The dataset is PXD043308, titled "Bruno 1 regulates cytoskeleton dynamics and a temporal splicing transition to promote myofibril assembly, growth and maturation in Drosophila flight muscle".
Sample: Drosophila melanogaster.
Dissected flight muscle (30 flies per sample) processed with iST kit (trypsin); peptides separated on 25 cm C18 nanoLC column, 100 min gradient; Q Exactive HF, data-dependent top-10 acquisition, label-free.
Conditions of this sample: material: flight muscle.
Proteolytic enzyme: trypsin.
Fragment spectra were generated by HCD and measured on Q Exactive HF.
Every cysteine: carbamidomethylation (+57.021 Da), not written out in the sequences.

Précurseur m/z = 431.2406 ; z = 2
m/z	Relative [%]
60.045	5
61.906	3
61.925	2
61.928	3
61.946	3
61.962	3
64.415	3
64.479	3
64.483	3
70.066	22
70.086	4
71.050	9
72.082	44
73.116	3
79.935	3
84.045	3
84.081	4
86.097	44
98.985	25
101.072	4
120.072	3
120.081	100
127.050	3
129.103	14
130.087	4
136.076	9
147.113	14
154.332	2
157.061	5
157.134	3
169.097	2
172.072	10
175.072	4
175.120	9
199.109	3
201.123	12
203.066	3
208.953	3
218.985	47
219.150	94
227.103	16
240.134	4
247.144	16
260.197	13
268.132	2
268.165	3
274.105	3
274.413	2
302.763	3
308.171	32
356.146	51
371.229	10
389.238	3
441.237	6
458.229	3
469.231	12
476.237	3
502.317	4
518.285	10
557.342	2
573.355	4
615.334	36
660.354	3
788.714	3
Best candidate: FVPEEIK
Probability: 99%
Modifications: none; Molecular formula: C41H64N8O12; Mass error: +2.6 ppm; Cleavages seen: 5 of 6; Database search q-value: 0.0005
Interpreted peaks:
P immonium: 70.066
V immonium: 72.082
E-H2O immonium: 84.045
K-NH3 immonium: 84.081
L/I immonium: 86.097
F immonium: 120.081
y(1)-H2O: 129.103
y(1)-NH3: 130.087
y(1): 147.113
PE-CO internal: 199.109
a(2): 219.150
PE internal: 227.103
b(2): 247.144
y(2): 260.197
y(5)²⁺: 308.171
PEE internal: 356.146
y(3)-H2O: 371.229
y(3): 389.238
PEEI internal: 469.231
y(4): 518.285
y(5): 615.334